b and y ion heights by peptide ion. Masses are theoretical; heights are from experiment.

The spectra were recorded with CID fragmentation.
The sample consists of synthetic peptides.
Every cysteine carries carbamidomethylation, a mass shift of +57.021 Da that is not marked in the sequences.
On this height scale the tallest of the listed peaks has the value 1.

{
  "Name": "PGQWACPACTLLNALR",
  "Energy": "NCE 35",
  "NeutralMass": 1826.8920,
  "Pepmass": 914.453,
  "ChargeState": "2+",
  "peak_mz": [283.140, 359.240, 469.219, 473.283, 540.257, 586.367, 644.829, 699.451, 700.287, 773.387, 797.340, 800.499, 837.416, 865.927, 868.377, 960.530, 1028.408, 1031.567, 1128.619, 1129.455, 1242.539, 1288.650, 1355.624, 1359.687, 1469.666, 1540.703, 1545.766, 1653.788],
  "intensity": [0.04, 0.02, 0.06, 0.05, 0.13, 0.08, 0.03, 0.05, 0.20, 0.03, 0.03, 0.10, 0.03, 0.04, 0.07, 0.10, 0.03, 0.05, 1.00, 0.30, 0.03, 0.57, 0.05, 0.29, 0.03, 0.02, 0.11, 0.04],
  "ann": ["b3", "y3", "b4", "y4", "b5", "y5", "y11(2+)", "y6", "b6", "y13(2+)", "b7", "y7", "y14(2+)", "y15(2+)", "b8", "y8", "b9", "y9", "y10", "b10", "b11", "y11", "b12", "y12", "b13", "b14", "y13", "b15"]
}

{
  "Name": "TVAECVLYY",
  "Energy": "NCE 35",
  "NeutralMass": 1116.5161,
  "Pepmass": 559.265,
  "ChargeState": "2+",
  "peak_mz": [182.081, 201.123, 272.160, 345.145, 401.203, 458.229, 660.302, 717.328, 773.386, 846.370, 917.407, 936.450],
  "intensity": [0.40, 0.04, 0.02, 0.46, 0.07, 0.18, 0.20, 0.08, 0.41, 0.01, 0.04, 1.00],
  "ann": ["y1", "b2", "b3", "y2", "b4", "y3", "b6", "y5", "b7", "y6", "y7", "b8"]
}

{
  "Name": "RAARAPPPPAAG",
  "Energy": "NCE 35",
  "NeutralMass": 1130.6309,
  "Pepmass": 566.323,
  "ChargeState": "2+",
  "peak_mz": [228.146, 299.183, 315.166, 360.717, 409.243, 412.219, 455.284, 457.770, 488.272, 493.288, 509.272, 526.321, 528.807, 606.325, 623.374, 677.362, 720.426, 833.463, 904.500, 975.537, 985.569],
  "intensity": [0.03, 0.09, 0.07, 0.06, 0.17, 0.54, 0.10, 0.12, 0.03, 0.24, 0.79, 0.23, 0.27, 1.00, 0.02, 0.08, 0.03, 0.02, 0.06, 0.20, 0.02],
  "ann": ["b2", "b3", "y4", "b7(2+)", "b8(2+)", "y5", "b4", "b9(2+)", "y11(2+)", "b10(2+)", "y6", "b5", "b11(2+)", "y7", "b6", "y8", "b7", "y9", "y10", "y11", "b10"]
}

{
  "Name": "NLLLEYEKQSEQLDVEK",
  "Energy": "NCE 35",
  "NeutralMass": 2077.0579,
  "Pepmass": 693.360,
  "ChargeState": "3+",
  "peak_mz": [228.134, 341.218, 375.224, 454.302, 490.251, 538.267, 566.306, 583.345, 602.314, 603.335, 609.822, 666.836, 674.343, 731.393, 738.372, 746.408, 748.367, 794.914, 812.889, 852.428, 860.436, 869.431, 875.451, 901.962, 925.973, 947.468, 966.483, 1003.546, 1131.604],
  "intensity": [0.06, 0.18, 0.02, 0.05, 0.05, 0.01, 0.06, 0.04, 0.05, 0.08, 0.02, 0.04, 0.09, 0.13, 0.06, 0.01, 0.15, 0.05, 0.32, 0.03, 0.16, 0.78, 0.02, 0.03, 1.00, 0.05, 0.04, 0.02, 0.01],
  "ann": ["b2", "b3", "y3", "b4", "y4", "y9(2+)", "b9(2+)", "b5", "y10(2+)", "y5", "b10(2+)", "y11(2+)", "b11(2+)", "y6", "b12(2+)", "b6", "y12(2+)", "b13(2+)", "y13(2+)", "b14(2+)", "y7", "y14(2+)", "b7", "b15(2+)", "y15(2+)", "y8", "b16(2+)", "b8", "b9"]
}

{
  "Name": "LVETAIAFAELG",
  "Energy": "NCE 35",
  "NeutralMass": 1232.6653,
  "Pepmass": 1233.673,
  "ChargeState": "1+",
  "peak_mz": [627.371, 698.408, 845.477, 916.514, 1045.556, 1158.641],
  "intensity": [0.02, 0.05, 0.12, 0.17, 0.62, 1.00],
  "ann": ["b6", "b7", "b8", "b9", "b10", "b11"]
}

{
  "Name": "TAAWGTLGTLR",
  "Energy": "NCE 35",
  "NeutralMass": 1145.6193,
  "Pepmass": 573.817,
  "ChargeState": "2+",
  "peak_mz": [173.092, 175.119, 244.129, 288.203, 389.251, 430.208, 446.272, 452.256, 487.775, 523.293, 559.356, 588.278, 660.404, 701.362, 717.425, 758.383, 859.431, 903.505, 972.515, 974.542],
  "intensity": [0.06, 0.01, 0.13, 0.04, 0.10, 0.29, 0.38, 0.11, 0.46, 0.02, 0.15, 0.03, 0.17, 0.13, 1.00, 0.05, 0.03, 0.40, 0.02, 0.24],
  "ann": ["b2", "y1", "b3", "y2", "y3", "b4", "y4", "y8(2+)", "y9(2+)", "y10(2+)", "y5", "b6", "y6", "b7", "y7", "b8", "b9", "y8", "b10", "y9"]
}